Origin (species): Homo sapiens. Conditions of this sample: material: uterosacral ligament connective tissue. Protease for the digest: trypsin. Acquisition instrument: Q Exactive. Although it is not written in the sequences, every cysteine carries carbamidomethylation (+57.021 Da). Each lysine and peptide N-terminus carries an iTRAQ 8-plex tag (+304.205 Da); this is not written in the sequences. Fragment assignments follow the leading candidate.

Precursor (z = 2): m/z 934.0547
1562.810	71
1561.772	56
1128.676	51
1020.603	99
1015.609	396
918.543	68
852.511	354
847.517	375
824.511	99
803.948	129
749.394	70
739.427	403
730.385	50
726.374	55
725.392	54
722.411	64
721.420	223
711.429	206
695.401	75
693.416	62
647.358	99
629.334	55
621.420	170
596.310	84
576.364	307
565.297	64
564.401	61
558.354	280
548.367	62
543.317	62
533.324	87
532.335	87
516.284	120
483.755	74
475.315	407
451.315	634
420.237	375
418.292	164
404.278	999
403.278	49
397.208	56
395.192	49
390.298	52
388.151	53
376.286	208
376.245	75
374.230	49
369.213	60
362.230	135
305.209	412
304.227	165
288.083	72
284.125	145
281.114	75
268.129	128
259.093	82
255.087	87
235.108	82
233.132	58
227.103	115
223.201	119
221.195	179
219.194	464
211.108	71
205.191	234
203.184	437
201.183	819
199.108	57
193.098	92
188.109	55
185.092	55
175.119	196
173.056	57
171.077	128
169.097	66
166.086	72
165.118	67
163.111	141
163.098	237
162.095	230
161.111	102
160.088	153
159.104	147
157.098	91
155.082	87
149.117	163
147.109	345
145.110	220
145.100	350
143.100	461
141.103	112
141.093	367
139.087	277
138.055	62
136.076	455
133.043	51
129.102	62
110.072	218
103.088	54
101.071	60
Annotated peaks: y(1) +K (451.315) | y(2) +L (564.401) | y(3) +G (621.420) | y(5) +PE (847.517) | y(6) +A (918.543) | y(7) +P (1015.609) | y(8) +L (1128.676) | b(1) +V (404.278) | b(2) +A (475.315) | b(3) +T (576.364) | b(4) +Y (739.427) | b(5) +L (852.511) | b(7) +PA (1020.603) | b(3)-H2O (558.354) | b(4)-H2O (721.420) | a(1) (376.286) | a(3) (548.367) | a(4) (711.429) | a(5) (824.511) | internal-PEG (284.125) | internal-PAPE (395.192) | internal-PEGL (397.208) | internal-PAPEGL (565.297) | imm Y (136.076) | tag ion (305.209)
Suggested sequence: VATYLPAPEGLK (confidence 99%)
Precursor error: -6.8 ppm; Explained intensity: 39%; Backbone bonds with an ion: 10 of 11